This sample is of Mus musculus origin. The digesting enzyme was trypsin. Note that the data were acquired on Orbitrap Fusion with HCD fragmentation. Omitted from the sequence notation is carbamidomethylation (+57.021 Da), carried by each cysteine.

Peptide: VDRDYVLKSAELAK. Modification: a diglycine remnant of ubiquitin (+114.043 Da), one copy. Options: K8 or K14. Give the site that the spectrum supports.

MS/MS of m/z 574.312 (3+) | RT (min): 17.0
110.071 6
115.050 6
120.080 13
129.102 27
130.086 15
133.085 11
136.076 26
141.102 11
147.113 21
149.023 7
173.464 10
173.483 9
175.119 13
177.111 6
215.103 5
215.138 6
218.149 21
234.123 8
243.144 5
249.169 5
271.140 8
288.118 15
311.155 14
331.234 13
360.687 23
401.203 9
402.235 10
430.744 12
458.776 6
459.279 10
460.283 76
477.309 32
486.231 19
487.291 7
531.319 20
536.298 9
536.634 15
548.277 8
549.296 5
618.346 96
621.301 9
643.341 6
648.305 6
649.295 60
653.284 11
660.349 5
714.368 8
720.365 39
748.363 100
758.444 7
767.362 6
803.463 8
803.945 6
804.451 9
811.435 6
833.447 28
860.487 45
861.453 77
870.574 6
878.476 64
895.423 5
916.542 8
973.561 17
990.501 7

K8 bears the modification, and the peptide is VDRDYVLK[GG]SAELAK. Evidence: y1 at 147.113, y2 at 218.149 and y4 at 460.283. Fits K8. Does not fit K14.

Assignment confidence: confident, 99%
Ion assignments:
  129.102 y1-H2O
  130.086 y1-NH3
  136.076 Y immonium
  147.113 y1
  215.103 b2
  218.149 y2
  288.118 internal SAE
  331.234 y3
  401.203 internal SAEL
  430.744 y7^2
  460.283 y4
  486.231 b4
  487.291 y8^2
  531.319 y5
  618.346 y6
  621.301 a5
  649.295 b5
  720.365 a6
  748.363 b6
  811.435 y13^2
  833.447 a7
  860.487 y7
  861.453 b7
  973.561 y8